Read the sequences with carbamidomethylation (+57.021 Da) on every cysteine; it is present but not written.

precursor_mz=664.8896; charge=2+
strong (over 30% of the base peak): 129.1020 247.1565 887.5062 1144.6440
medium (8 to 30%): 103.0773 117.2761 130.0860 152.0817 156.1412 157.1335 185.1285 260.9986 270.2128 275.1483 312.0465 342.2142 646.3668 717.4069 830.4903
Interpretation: IASGLGLAW(ox)IVGR (prob. 0.35)
Observed mass: 1327.765 Da
Peak assignments:
646.3668: y5
717.4069: y6 +A
830.4903: y7 +L
887.5062: y8 +G
1144.6440: y11 +SGL
185.1285: b2 +IA
157.1335: a2

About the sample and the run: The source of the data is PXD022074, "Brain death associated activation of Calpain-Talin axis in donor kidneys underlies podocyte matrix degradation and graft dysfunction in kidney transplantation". Organism: Homo sapiens. Sample details: run type: fraction series; material: kidney cortex biopsy, pooled; fraction: gel slice 22. The protease used was trypsin. MS used: Q Exactive HF.